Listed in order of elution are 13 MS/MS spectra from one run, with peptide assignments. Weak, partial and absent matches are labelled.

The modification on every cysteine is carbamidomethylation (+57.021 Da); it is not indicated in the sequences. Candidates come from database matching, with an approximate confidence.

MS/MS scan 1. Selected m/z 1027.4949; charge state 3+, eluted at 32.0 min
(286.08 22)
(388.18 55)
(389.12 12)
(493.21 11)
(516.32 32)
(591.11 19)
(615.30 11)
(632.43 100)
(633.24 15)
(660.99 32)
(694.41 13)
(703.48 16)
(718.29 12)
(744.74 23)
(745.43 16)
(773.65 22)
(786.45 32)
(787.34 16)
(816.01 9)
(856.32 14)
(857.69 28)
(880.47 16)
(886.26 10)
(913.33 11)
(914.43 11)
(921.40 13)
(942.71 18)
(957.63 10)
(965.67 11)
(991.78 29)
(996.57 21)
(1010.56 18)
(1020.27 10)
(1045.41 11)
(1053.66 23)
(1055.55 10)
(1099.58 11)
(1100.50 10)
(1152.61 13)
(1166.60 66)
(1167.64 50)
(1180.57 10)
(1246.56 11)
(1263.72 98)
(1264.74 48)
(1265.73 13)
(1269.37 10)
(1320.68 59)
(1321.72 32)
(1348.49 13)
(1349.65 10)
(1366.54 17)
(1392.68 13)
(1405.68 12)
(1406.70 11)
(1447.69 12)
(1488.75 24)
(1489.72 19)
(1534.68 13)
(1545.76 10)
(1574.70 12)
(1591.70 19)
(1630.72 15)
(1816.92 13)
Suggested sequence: SPAEMVLETLM[+15.9949]MELTGQMREAERQQR (confidence 50%); alternatively STKLETVPGAQEETTTQQDQMHLSYEK picked at isotope +1 (confidence 10%)
Different peptides fit this precursor.
Neutral mass: 3079.463 Da
Fragment assignments, assuming the first: 745.43 [y12++], 942.71 [y23+++], 516.32 [b5], 615.30 [b6], 1591.70 [b14], 1055.55 [y8-NH3], 857.69 [y14-H2O++ or b8]

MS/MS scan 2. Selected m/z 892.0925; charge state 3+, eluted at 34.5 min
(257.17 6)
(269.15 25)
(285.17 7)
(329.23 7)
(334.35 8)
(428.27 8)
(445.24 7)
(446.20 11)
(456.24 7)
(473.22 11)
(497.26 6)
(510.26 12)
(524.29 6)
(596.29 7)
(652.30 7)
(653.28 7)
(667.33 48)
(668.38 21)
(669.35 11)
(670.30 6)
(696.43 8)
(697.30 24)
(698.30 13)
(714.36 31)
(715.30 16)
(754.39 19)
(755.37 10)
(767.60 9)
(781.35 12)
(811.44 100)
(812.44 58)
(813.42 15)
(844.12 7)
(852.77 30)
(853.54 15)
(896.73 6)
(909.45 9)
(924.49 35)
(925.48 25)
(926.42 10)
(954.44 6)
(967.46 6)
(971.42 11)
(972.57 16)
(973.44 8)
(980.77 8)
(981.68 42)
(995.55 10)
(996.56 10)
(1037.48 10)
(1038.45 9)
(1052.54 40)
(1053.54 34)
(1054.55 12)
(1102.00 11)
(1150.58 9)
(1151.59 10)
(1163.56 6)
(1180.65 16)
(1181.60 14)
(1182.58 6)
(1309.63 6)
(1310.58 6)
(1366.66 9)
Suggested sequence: GFPGNP[+15.9949]GAP[+15.9949]GSP[+15.9949]GPAGQQGAIGSP[+15.9949]GPAGPR (confidence 60%); alternatively GFP[+15.9949]GNPGAP[+15.9949]GSP[+15.9949]GPAGQQGAIGSP[+15.9949]GPAGPR (confidence 10%)
Same sequence; the site is what is uncertain.
Neutral mass: 2673.256 Da
Fragment assignments, assuming the first: 329.23 [y3], 497.26 [y5], 667.33 [y7], 334.35 [y7++], 754.39 [y8], 811.44 [y9], 924.49 [y10], 995.55 [y11], 1052.54 [y12], 1180.65 [y13], 767.60 [y17++], 852.77 [y19++], 1102.00 [y25++], 473.22 [b5], 714.36 [b8], 971.42 [b11], 1309.63 [b15], 1366.66 [b16], 1163.56 [y13-NH3], 456.24 [b5-NH3], 696.43 [b8-H2O], 697.30 [b8-NH3], 954.44 [b11-NH3], 445.24 [a5], 668.38 [y7 isotope], 698.30 [b8-NH3 isotope], 715.30 [b8 isotope], 755.37 [y8 isotope], 812.44 [y9 isotope], 925.48 [y10 isotope], 1181.60 [y13 isotope], 1310.58 [b15 isotope]

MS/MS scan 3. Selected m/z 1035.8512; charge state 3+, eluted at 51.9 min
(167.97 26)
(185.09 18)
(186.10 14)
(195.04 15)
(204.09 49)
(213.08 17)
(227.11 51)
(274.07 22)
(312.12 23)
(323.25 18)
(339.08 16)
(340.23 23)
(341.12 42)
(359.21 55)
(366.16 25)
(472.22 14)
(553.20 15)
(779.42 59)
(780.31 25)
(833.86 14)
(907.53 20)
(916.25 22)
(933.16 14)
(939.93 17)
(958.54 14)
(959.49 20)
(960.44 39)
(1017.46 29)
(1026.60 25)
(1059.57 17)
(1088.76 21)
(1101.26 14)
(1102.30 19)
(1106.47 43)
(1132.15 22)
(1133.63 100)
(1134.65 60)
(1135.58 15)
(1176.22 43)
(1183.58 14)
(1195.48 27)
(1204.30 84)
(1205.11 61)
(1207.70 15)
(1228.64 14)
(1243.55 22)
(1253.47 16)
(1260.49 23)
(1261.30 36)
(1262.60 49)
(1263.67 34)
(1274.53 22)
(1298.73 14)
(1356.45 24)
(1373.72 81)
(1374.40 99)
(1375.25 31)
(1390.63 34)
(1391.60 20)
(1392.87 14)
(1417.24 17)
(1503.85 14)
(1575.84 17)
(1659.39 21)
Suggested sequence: ETQPEIGSSQESADAALKEPEQPPLIPSR picked at isotope +1 (confidence 85%)
Mods: none
Calculated mass: 3103.5310 Da
Neutral mass: 3104.532 Da (M+1 peak)
Fragment assignments: 359.21 [y3], 472.22 [y4], 779.42 [y7], 907.53 [y8], 1133.63 [y10], 1262.60 [y11], 1390.63 [y12], 1503.85 [y13], 960.44 [y18++], 1088.76 [y20++], 1132.15 [y21++], 1204.30 [y23++], 213.08 [b2-H2O], 341.12 [b3-H2O or y3-H2O], 916.25 [y26+++ or y17++], 1260.49 [b24++ or y24++], 1373.72 [y26++ or b26++], 780.31 [y7 isotope], 1134.65 [y10 isotope], 1263.67 [y11 isotope], 1391.60 [y12 isotope]

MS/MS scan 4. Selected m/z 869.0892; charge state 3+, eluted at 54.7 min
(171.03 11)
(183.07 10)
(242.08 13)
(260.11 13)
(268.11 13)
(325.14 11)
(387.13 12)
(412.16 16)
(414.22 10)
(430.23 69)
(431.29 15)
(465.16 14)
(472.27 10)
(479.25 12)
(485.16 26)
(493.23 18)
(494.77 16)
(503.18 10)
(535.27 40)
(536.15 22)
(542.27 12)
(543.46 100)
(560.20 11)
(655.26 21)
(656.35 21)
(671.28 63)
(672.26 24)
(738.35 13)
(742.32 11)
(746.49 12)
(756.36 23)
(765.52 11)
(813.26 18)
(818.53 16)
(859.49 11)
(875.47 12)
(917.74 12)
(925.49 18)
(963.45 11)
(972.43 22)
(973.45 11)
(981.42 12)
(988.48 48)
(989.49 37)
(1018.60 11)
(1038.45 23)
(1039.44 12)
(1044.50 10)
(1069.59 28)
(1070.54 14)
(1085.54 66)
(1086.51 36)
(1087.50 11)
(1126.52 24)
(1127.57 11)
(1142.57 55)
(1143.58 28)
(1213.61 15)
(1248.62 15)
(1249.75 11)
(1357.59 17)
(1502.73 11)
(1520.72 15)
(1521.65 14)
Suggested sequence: GSDGSVGPVGPAGPIGSAGPP[+15.9949]GFP[+15.9949]GAP[+15.9949]GP[+15.9949]K (confidence 75%)
Neutral mass: 2604.246 Da
Fragment assignments: 430.23 [y4], 671.28 [y7], 818.53 [y8], 875.47 [y9], 988.48 [y10], 494.77 [y10++], 1085.54 [y11], 543.46 [y11++], 1142.57 [y12], 1213.61 [y13], 1357.59 [y15], 925.49 [y21++], 503.18 [b6], 560.20 [b7], 756.36 [b9], 981.42 [b12], 1038.45 [b13], 1248.62 [b15], 1520.72 [b19], 412.16 [y4-H2O], 485.16 [b6-H2O], 542.27 [b7-H2O], 738.35 [b9-H2O], 963.45 [b12-H2O], 1502.73 [b19-H2O], 242.08 [b3-H2O or y2-H2O], 260.11 [b3 or y2], 813.26 [b10 or y18++], 431.29 [y4 isotope], 672.26 [y7 isotope], 989.49 [y10 isotope], 1039.44 [b13 isotope], 1086.51 [y11 isotope], 1143.58 [y12 isotope], 1249.75 [b15 isotope], 1521.65 [b19 isotope]

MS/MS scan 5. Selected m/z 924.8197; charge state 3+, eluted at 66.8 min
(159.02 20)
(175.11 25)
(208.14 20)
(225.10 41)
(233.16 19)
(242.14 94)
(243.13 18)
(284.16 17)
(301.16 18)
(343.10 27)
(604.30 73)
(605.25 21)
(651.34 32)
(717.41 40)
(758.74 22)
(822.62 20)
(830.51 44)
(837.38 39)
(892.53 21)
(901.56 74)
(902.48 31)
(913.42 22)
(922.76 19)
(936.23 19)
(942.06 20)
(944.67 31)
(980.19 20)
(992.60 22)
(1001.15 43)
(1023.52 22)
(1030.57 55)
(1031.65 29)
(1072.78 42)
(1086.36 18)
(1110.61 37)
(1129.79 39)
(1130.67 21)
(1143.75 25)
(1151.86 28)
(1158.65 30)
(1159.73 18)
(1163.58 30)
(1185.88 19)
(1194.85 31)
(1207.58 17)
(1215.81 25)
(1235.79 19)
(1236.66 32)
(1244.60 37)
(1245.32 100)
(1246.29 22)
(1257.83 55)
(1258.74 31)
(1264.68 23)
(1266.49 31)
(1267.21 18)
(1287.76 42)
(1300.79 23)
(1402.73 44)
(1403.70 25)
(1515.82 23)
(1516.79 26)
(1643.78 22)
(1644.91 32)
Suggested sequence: LQTENGELSR[+0.9840]QLDEKEALISQLTR (confidence 80%); alternatively LQTENGELSRQ[+0.9840]LDEKEALISQLTR (confidence 5%)
Same sequence; the site is what is uncertain.
Neutral mass: 2771.437 Da
Fragment assignments, assuming the first: 175.11 [y1], 604.30 [y5], 717.41 [y6], 830.51 [y7], 901.56 [y8], 1030.57 [y9], 1158.65 [y10], 1287.76 [y11], 1402.73 [y12], 1515.82 [y13], 758.74 [y13++], 1643.78 [y14], 822.62 [y14++], 944.67 [y16++], 1001.15 [y17++], 1215.81 [y21++], 1266.49 [y22++], 242.14 [b2], 343.10 [b3], 225.10 [b2-NH3], 605.25 [y5 isotope], 902.48 [y8 isotope], 1031.65 [y9 isotope], 1159.73 [y10 isotope], 1403.70 [y12 isotope], 1516.79 [y13 isotope]

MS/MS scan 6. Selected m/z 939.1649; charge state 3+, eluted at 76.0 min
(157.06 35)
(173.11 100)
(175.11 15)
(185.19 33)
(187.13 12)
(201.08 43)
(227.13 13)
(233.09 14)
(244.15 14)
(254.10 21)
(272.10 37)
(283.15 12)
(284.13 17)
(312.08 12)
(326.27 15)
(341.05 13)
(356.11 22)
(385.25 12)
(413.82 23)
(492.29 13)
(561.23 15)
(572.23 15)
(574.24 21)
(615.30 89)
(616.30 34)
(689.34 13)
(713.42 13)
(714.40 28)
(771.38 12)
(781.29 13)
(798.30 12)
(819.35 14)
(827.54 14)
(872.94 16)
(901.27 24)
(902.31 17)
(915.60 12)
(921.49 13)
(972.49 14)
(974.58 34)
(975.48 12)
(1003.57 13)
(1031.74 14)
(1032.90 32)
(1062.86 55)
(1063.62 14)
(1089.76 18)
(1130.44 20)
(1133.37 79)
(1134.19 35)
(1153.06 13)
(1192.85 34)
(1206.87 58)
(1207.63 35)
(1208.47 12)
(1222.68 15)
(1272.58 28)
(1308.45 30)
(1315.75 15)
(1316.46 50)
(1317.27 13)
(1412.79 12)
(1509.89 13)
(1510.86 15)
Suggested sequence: SISGSPYPTITWIKDENVIVPEEIK (confidence 90%)
Mods: none
Calculated mass: 2814.4691 Da
Neutral mass: 2814.473 Da
Fragment assignments: 615.30 [y5], 714.40 [y6], 827.54 [y7], 1412.79 [y12], 1062.86 [y18++], 1192.85 [y20++], 1308.45 [y23++], 201.08 [b2], 1003.57 [b10], 771.38 [b8-H2O], 1272.58 [b12-H2O], 173.11 [a2], 616.30 [y5 isotope]

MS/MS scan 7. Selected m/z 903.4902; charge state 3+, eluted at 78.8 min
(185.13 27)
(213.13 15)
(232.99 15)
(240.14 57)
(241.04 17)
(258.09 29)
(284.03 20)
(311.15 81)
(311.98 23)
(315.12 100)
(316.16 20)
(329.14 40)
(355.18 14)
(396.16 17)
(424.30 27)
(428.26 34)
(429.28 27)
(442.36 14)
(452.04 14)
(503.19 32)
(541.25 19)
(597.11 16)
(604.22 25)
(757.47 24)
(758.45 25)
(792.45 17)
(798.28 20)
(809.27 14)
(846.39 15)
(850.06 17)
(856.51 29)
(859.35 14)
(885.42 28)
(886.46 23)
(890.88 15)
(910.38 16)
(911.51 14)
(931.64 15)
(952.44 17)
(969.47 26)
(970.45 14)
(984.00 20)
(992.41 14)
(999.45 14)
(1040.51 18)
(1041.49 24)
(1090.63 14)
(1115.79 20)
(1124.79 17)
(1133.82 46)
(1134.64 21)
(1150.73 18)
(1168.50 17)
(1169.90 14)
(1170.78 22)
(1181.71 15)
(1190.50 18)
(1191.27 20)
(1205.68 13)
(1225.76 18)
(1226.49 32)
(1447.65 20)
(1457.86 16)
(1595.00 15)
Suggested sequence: EQALSTLQLEHTSTQALVSELLPAK picked at isotope +1 (confidence 90%)
Mods: none
Calculated mass: 2706.4440 Da
Neutral mass: 2707.449 Da (M+1 peak)
Fragment assignments: 315.12 [y3], 428.26 [y4], 541.25 [y5], 757.47 [y7], 856.51 [y8], 969.47 [y9], 1040.51 [y10], 1457.86 [y14], 1595.00 [y15], 798.28 [y15++], 1133.82 [y21++], 1190.50 [y22++], 1225.76 [y23++], 258.09 [b2], 329.14 [b3], 1150.73 [y11-H2O], 1124.79 [y21-H2O++], 240.14 [b2-H2O], 311.15 [b3-H2O], 970.45 [y9 isotope]

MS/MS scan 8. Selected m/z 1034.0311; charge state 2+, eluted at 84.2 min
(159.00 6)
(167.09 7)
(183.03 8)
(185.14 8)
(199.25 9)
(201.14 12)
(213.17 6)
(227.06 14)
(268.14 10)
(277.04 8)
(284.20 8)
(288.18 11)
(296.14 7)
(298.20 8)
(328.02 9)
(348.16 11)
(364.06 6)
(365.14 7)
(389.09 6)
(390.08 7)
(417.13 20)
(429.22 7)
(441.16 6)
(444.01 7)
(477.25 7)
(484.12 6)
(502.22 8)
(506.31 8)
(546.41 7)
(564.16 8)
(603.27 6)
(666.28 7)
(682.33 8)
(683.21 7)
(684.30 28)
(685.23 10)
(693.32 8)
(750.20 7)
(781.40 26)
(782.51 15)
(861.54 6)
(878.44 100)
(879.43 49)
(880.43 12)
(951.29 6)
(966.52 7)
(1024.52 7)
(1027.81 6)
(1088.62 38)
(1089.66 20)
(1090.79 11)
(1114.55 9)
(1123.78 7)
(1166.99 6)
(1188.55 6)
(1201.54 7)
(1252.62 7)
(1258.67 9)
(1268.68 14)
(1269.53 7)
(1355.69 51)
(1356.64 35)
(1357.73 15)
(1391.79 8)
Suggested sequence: AEFESFPGLPLPPPPVDEK picked at isotope +1 (confidence 99%)
Mods: none
Calculated mass: 2065.0408 Da
Neutral mass: 2066.048 Da (M+1 peak)
Fragment assignments: 684.30 [y6], 781.40 [y7], 878.44 [y8], 1088.62 [y10], 1201.54 [y11], 1258.67 [y12], 1355.69 [y13], 201.14 [b2], 348.16 [b3], 477.25 [b4], 564.16 [b5], 1188.55 [b11], 666.28 [y6-H2O], 861.54 [y8-NH3], 183.03 [b2-H2O], 693.32 [b6-H2O], 1024.52 [prec-H2O++], 685.23 [y6 isotope], 782.51 [y7 isotope], 879.43 [y8 isotope], 1089.66 [y10 isotope], 1356.64 [y13 isotope]

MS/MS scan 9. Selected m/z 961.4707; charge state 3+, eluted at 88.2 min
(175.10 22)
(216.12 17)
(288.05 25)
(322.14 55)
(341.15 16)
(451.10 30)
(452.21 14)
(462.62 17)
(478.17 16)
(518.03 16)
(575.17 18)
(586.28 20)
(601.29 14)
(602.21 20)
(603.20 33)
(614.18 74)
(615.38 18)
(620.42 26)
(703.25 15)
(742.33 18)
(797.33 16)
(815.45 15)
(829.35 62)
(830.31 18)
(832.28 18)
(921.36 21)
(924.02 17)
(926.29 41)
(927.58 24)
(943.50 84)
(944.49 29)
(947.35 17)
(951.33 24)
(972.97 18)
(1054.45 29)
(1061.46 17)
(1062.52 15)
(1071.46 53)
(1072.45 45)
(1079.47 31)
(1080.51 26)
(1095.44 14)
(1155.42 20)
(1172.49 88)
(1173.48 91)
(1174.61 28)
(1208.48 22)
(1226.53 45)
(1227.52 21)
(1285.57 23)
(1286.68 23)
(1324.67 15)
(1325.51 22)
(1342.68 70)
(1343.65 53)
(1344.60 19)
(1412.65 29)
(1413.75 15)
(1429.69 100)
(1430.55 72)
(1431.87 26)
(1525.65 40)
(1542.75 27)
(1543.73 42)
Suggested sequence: ASFTNVTETQFIISGLTQNSQYEFR picked at isotope +1 (confidence 85%)
Mods: none
Calculated mass: 2880.3930 Da
Neutral mass: 2881.390 Da (M+1 peak)
Fragment assignments: 175.10 [y1], 322.14 [y2], 451.10 [y3], 614.18 [y4], 742.33 [y5], 829.35 [y6], 943.50 [y7], 1071.46 [y8], 1172.49 [y9], 1285.57 [y10], 1342.68 [y11], 1429.69 [y12], 1542.75 [y13], 620.42 [b6], 951.33 [b9], 1079.47 [b10], 1226.53 [b11], 1054.45 [y8-NH3], 1155.42 [y9-NH3], 1324.67 [y11-H2O], 1325.51 [y11-NH3], 1412.65 [y12-NH3], 288.05 [b3-H2O], 602.21 [b6-H2O], 603.20 [b6-NH3], 703.25 [b7-H2O], 832.28 [b8-H2O], 1208.48 [b11-H2O], 1061.46 [b10-H2O or b20-H2O++], 830.31 [y6 isotope], 944.49 [y7 isotope], 1072.45 [y8 isotope], 1080.51 [b10 isotope], 1227.52 [b11 isotope], 1286.68 [y10 isotope], 1343.65 [y11 isotope], 1413.75 [y12-NH3 isotope], 1430.55 [y12 isotope]

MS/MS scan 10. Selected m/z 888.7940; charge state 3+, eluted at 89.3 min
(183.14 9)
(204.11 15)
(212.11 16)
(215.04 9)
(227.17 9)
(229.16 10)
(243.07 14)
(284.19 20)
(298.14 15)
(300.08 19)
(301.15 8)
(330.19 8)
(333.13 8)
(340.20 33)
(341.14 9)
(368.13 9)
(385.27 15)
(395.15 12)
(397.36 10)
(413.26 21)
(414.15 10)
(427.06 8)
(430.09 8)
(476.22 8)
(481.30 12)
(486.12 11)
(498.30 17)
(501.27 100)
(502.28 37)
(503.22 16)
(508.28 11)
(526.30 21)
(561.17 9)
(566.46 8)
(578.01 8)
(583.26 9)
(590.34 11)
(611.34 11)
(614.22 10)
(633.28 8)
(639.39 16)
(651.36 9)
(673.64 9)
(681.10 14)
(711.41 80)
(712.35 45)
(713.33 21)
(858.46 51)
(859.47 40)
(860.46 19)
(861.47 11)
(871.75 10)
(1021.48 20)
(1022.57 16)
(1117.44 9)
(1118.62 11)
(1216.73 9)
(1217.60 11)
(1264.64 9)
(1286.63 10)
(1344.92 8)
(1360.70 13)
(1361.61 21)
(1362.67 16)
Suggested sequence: LEGLLLGYGSNVSPN[+0.9840]QYFPLPAEGK (confidence 35%); alternatively LEGLLLGYGSNVSPNQ[+0.9840]YFPLPAEGK (confidence 25%); alternatively LEGLLLGYGSNVSPNQYFPLPAEGK picked at isotope +1 (confidence 15%); alternatively LEGLLLGYGSN[+0.9840]VSPNQYFPLPAEGK (confidence 15%)
Neutral mass: 2663.360 Da
Fragment assignments, assuming the first: 204.11 [y2], 333.13 [y3], 501.27 [y5], 614.22 [y6], 711.41 [y7], 858.46 [y8], 1021.48 [y9], 1264.64 [y11], 1361.61 [y12], 243.07 [b2], 300.08 [b3], 413.26 [b4], 526.30 [b5], 639.39 [b6], 1216.73 [b12], 395.15 [b4-H2O], 508.28 [b5-H2O], 215.04 [a2], 385.27 [a4], 498.30 [a5], 502.28 [y5 isotope], 712.35 [y7 isotope], 1022.57 [y9 isotope], 1362.67 [y12 isotope]

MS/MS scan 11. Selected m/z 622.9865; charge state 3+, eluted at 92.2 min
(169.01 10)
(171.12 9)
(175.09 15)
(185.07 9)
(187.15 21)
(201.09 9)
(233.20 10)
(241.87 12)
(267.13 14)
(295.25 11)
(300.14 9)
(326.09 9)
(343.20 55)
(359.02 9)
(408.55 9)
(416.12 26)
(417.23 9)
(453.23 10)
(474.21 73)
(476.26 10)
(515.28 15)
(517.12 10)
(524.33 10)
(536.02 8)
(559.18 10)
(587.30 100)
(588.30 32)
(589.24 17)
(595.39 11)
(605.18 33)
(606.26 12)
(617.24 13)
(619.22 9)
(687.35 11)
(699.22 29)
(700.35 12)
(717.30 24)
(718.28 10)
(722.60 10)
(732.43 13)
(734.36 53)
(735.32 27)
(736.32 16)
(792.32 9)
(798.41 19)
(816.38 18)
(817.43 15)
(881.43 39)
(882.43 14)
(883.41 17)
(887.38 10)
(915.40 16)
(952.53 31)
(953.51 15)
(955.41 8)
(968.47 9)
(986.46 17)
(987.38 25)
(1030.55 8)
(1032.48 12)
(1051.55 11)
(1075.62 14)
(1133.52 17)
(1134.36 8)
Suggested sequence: VN[+0.9840]GSEQTVVAFFIMPAR (confidence 90%)
Mods: deamidation on N2
Calculated mass: 1865.9346 Da
Neutral mass: 1865.938 Da
Fragment assignments: 175.09 [y1], 343.20 [y3], 474.21 [y4], 587.30 [y5], 734.36 [y6], 881.43 [y7], 952.53 [y8], 1051.55 [y9], 798.41 [y14++], 717.30 [b7], 816.38 [b8], 915.40 [b9], 986.46 [b10], 1133.52 [b11], 968.47 [b10-H2O], 187.15 [a2], 588.30 [y5 isotope], 718.28 [b7 isotope], 735.32 [y6 isotope], 882.43 [y7 isotope], 953.51 [y8 isotope], 1134.36 [b11 isotope]

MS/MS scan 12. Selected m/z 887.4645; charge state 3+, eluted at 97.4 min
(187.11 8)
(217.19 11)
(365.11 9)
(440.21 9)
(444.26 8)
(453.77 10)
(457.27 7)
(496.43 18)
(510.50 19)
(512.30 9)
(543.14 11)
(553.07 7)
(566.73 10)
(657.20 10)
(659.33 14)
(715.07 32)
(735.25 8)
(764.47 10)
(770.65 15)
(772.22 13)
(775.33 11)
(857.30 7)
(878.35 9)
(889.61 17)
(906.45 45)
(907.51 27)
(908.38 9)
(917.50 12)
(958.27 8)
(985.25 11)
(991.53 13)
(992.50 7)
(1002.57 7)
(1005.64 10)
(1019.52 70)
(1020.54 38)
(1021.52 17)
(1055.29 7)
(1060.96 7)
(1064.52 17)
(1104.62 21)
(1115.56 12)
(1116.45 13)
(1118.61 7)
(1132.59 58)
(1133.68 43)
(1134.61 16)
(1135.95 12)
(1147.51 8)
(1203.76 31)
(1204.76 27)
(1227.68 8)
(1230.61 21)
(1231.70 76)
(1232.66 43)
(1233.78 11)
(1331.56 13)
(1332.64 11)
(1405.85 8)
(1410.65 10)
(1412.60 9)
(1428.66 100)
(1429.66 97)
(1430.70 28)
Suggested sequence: FNRPFLMIIVPTDTQNIFFMSK picked at isotope +1 (confidence 90%)
Mods: none
Calculated mass: 2658.3702 Da
Neutral mass: 2659.372 Da (M+1 peak)
Fragment assignments: 365.11 [y3], 512.30 [y4], 659.33 [y5], 1115.56 [y9], 1230.61 [y10], 1331.56 [y11], 1428.66 [y12], 715.07 [y12++], 764.47 [y13++], 775.33 [b6], 906.45 [b7], 453.77 [b7++], 1019.52 [b8], 510.50 [b8++], 1132.59 [b9], 566.73 [b9++], 1231.70 [b10], 217.19 [y2-NH3], 1410.65 [y12-H2O], 1002.57 [b8-NH3], 1104.62 [a9], 878.35 [b15-H2O++ or a7], 907.51 [b7 isotope], 1020.54 [b8 isotope], 1133.68 [b9 isotope], 1232.66 [b10 isotope], 1332.64 [y11 isotope], 1429.66 [y12 isotope]

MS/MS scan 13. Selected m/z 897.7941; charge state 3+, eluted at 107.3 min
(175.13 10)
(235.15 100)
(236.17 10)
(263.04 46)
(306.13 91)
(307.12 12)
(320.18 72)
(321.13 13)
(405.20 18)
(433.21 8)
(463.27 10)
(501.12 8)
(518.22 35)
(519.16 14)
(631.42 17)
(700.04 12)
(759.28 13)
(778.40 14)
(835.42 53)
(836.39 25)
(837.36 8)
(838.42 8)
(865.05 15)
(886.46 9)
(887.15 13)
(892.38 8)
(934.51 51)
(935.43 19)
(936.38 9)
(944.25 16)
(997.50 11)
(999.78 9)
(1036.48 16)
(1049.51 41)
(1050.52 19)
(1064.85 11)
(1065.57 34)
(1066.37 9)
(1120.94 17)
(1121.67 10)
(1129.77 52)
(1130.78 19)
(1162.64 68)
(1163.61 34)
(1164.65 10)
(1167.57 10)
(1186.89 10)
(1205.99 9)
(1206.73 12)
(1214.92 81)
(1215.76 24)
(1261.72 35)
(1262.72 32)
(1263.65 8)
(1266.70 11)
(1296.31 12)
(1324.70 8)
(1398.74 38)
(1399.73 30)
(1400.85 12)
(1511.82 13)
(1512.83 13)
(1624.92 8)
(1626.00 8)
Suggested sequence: VYGIENQDFLLHVLDVGFLPDMR picked at isotope +1 (confidence 40%); alternatively VYGIEN[+0.9840]QDFLLHVLDVGFLPDMR (confidence 30%); alternatively VYGIENQ[+0.9840]DFLLHVLDVGFLPDMR (confidence 20%)
Neutral mass: 2690.360 Da (M+1 peak)
Fragment assignments, assuming the first: 175.13 [y1], 306.13 [y2], 518.22 [y4], 778.40 [y6], 835.42 [y7], 934.51 [y8], 1049.51 [y9], 1162.64 [y10], 1261.72 [y11], 1398.74 [y12], 700.04 [y12++], 1511.82 [y13], 1624.92 [y14], 886.46 [y15++], 944.25 [y16++], 1129.77 [y19++], 1214.92 [y21++], 1296.31 [y22++], 263.04 [b2], 320.18 [b3], 433.21 [b4], 235.15 [a2], 631.42 [y5 or y11++], 519.16 [y4 isotope], 836.39 [y7 isotope], 935.43 [y8 isotope], 1050.52 [y9 isotope], 1163.61 [y10 isotope], 1262.72 [y11 isotope], 1399.73 [y12 isotope], 1512.83 [y13 isotope], 1626.00 [y14 isotope]

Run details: In terms of species, the sample is from Homo sapiens. Cryosections lysed in SDS buffer with sonication, reduced (TCEP), alkylated (IAA), S-Trap trypsin digestion; nano-LC C18 120 min gradient, DIA acquisition on Orbitrap with iRT standards; MaxQuant library-based LFQ. Conditions of this sample: material: skeletal muscle biopsy; clinical group: healthy (no neuromuscular disorder); extract: whole tissue protein lysate, tryptic digest. Digestion enzyme: trypsin. Fragment spectra were generated by HCD and measured on Orbitrap Fusion Lumos. MS2 resolution: low (0.5 m/z tolerance).